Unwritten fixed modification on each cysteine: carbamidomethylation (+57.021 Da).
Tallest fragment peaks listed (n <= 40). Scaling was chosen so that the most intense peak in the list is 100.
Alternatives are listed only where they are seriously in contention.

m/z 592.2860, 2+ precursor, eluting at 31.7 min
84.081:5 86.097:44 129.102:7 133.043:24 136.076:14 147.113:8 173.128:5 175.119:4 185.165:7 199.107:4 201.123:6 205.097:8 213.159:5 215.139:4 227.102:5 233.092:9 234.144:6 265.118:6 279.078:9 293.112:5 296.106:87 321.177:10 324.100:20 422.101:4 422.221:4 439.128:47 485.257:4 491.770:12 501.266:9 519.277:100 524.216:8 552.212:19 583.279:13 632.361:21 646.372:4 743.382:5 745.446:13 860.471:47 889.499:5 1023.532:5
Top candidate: CYDLIPTSSK
Certainty: 0.99
Not ruled out: none close
Elemental formula: C51H82N12O18S
Mass error: -1.4 ppm
Matched intensity: 83%
Bonds covered: 9 of 9
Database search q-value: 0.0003
Species: Homo sapiens
Residues whose order the peaks leave open: none
Fragment annotation: 84.081 = immonium K-17, 86.097 = immonium L/I, 129.102 = y1-18, 133.043 = a1, 136.076 = immonium Y, 147.113 = y1, 199.107 = int. PT, 234.144 = y2, 296.106 = a2, 321.177 = y3, 324.100 = b2, 422.221 = y4, 439.128 = b3, 501.266 = y5-18, 519.277 = y5, 524.216 = a4, 552.212 = b4, 583.279 = prec-18^2+, 632.361 = y6, 745.446 = y7, 860.471 = y8, 1023.532 = y9

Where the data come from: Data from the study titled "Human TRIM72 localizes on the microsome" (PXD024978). The sample was sourced from Homo sapiens. Streptactin affinity purification of 2xStrep-TRIM72 from HEK293T, Superose 6 SEC; microvesicle fraction lysed in SDS, FASP trypsin digest; nano-LC C18 Q Exactive top10 DDA; SEQUEST search of human UniProt. The sample: strain: HEK293T; material: TRIM72-bound microvesicle fraction (size exclusion chromatography); genotype: overexpression of 2xStrep-tagged human TRIM72; time: 48 h after transfection; extract: streptactin affinity purification and size exclusion fraction, FASP digest. Cleaved with trypsin. Instrument and fragmentation method: Q Exactive, HCD.